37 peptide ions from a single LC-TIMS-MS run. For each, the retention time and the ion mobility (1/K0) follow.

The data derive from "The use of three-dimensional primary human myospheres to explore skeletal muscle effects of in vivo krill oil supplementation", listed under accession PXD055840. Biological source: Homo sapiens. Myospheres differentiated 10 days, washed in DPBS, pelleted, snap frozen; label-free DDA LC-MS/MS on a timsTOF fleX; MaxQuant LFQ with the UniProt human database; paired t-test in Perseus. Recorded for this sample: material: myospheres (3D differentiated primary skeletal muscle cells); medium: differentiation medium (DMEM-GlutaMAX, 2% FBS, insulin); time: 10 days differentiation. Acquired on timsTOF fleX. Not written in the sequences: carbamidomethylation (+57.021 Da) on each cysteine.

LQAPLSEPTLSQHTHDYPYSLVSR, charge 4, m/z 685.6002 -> 1/K0 0.882, RT 28.2 min
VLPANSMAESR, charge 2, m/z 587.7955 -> 1/K0 0.858, RT 13.6 min
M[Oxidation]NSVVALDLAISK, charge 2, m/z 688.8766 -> 1/K0 0.937, RT 31.7 min
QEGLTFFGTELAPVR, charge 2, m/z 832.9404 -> 1/K0 1.042, RT 37.0 min
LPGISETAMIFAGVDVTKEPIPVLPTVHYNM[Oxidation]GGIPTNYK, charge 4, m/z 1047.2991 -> 1/K0 1.104, RT 41.1 min
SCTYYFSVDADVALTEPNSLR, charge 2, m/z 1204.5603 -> 1/K0 1.245, RT 35.7 min
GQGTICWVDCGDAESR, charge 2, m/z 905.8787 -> 1/K0 1.025, RT 23.8 min
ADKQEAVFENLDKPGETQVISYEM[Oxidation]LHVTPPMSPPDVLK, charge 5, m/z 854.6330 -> 1/K0 1.004, RT 33.9 min
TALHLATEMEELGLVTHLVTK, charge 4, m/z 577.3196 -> 1/K0 0.877, RT 38.6 min
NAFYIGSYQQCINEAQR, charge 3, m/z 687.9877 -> 1/K0 0.882, RT 29.2 min
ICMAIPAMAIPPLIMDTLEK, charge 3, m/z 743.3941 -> 1/K0 1.044, RT 42.1 min
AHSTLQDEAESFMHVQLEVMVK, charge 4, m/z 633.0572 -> 1/K0 0.875, RT 37.5 min
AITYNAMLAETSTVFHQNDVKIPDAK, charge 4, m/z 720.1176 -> 1/K0 0.930, RT 34.1 min
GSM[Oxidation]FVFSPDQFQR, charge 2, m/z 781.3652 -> 1/K0 0.987, RT 31.5 min
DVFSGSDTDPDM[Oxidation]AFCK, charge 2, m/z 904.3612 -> 1/K0 1.040, RT 26.2 min
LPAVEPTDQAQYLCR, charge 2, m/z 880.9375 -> 1/K0 1.072, RT 25.2 min
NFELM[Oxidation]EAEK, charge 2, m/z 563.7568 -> 1/K0 0.875, RT 18.8 min
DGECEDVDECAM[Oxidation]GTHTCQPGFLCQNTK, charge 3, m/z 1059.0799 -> 1/K0 0.999, RT 21.4 min
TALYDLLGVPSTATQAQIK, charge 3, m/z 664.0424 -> 1/K0 0.946, RT 36.7 min
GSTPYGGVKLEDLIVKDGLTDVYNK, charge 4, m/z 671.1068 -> 1/K0 0.882, RT 34.3 min
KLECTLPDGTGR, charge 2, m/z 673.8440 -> 1/K0 0.902, RT 13.3 min
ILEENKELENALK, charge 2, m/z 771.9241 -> 1/K0 1.054, RT 23.1 min
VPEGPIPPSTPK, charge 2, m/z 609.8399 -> 1/K0 0.857, RT 17.9 min
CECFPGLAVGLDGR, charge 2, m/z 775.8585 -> 1/K0 0.987, RT 32.3 min
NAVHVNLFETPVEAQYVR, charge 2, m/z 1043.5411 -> 1/K0 1.143, RT 31.2 min
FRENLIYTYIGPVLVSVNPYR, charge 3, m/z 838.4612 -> 1/K0 0.934, RT 41.7 min
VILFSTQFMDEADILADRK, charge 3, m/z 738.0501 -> 1/K0 0.947, RT 39.7 min
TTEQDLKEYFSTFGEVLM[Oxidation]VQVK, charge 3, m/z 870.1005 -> 1/K0 1.077, RT 41.8 min
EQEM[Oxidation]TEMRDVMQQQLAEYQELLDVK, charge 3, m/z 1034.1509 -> 1/K0 1.037, RT 39.9 min
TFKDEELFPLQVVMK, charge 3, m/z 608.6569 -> 1/K0 0.862, RT 36.7 min
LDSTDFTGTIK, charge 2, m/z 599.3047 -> 1/K0 0.861, RT 23.4 min
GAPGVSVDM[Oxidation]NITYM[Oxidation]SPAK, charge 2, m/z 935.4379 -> 1/K0 1.088, RT 22.1 min
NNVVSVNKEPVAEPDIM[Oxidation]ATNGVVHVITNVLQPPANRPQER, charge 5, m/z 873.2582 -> 1/K0 1.017, RT 33.6 min
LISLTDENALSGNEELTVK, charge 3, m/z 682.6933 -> 1/K0 0.920, RT 32.0 min
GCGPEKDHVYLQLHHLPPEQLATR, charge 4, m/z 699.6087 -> 1/K0 0.862, RT 21.1 min
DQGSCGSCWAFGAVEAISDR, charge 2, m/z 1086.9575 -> 1/K0 1.145, RT 37.1 min
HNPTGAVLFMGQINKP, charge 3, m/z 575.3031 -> 1/K0 0.876, RT 28.1 min